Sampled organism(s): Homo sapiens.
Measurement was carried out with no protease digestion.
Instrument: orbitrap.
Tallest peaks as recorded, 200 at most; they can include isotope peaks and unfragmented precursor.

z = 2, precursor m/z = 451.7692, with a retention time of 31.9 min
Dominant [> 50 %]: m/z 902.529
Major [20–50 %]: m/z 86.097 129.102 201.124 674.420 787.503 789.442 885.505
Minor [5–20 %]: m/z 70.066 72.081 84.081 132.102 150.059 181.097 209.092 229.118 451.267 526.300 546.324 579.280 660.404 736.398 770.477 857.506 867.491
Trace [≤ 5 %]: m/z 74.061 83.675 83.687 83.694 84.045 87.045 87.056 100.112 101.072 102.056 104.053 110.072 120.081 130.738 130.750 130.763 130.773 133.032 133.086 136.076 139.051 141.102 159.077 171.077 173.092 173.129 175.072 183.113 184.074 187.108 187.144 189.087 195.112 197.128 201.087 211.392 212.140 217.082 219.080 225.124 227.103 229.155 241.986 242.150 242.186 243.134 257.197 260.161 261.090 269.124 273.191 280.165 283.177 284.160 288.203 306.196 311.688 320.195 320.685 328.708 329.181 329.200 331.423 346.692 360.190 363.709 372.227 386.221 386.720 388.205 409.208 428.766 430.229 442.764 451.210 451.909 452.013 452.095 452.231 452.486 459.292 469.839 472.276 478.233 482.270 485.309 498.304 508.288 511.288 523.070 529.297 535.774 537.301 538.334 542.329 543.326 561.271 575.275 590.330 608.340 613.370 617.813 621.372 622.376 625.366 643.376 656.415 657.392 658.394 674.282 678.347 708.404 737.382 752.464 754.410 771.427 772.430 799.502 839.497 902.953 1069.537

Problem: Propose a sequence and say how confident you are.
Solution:
1. DLKKGTQL, near certain

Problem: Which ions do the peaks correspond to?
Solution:
132.102 → y1
260.161 → y2
546.324 → y5
674.420 → y6
787.503 → y7
229.118 → b2
485.309 → b4
542.329 → b5
643.376 → b6
386.221 → b7^2
242.150 → y2-H2O
243.134 → y2-NH3
529.297 → y5-NH3
656.415 → y6-H2O
657.392 → y6-NH3
328.708 → y6-H2O^2
329.200 → y6-NH3^2
770.477 → y7-NH3
625.366 → b6-H2O
754.410 → b7-NH3
201.124 → a2
442.764 → prec-H2O^2
902.529 → prec
74.061 → Imm-T
84.045 → Imm-Q-NH3
84.081 → Imm-K-NH3
86.097 → Imm-L/I
101.072 → Imm-Q
658.394 → y6-NH3 13C

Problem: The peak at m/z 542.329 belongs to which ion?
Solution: That peak, m/z 542.329, is b5: the first 5 residues (DLKKG), charge 1+.

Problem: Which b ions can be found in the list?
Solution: b2, b4, b5, b6 and b7.

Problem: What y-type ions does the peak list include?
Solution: y1, y2, y5, y6 and y7.